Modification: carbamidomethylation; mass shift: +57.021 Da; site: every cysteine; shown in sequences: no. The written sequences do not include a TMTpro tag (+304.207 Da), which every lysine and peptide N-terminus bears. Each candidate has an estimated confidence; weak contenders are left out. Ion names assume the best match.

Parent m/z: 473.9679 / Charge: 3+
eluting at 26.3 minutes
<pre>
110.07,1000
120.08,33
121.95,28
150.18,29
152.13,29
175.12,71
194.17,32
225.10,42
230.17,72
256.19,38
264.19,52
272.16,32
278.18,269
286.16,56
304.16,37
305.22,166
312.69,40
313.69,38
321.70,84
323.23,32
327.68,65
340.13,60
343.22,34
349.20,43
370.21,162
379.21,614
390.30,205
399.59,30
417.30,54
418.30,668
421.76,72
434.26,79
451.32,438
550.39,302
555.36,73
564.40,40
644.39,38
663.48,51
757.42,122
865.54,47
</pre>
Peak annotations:
451.32 → y1 +K
550.39 → y2 +V
663.48 → y3 +I
865.54 → y5 +SD
418.30 → b1 +I
555.36 → b2 +H
278.18 → b2++
321.70 → b3++ +S
757.42 → b4 +D
379.21 → b4++
312.69 → b3-H2O++
370.21 → b4-H2O++
390.30 → a1
225.10 → internal HS
340.13 → internal HSD
110.07 → imm H
305.22 → tag ion
Best hit: IHSDIVK
Chance of being right: 99%
Chemical formula: C52[13C]14H112N12[15N]4O17
Mass error: +5.4 ppm
Share of listed intensity explained: 81%
Bond coverage: 6 of 6
Protein match: Glycogen phosphorylase, liver form (Pygl, Q9ET01)
Protein positions: 459-465
Taxon: Mus musculus
Order not fixed by the main ion series: none

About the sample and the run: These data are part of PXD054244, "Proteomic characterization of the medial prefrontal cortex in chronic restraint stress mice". The analysed material came from Mus musculus. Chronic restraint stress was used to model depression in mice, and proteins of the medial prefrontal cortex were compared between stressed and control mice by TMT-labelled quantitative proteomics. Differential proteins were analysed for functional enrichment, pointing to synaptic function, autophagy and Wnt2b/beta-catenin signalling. Sample conditions: material: medial prefrontal cortex. Enzyme used for proteolysis: trypsin. Spectra from Orbitrap Fusion Lumos.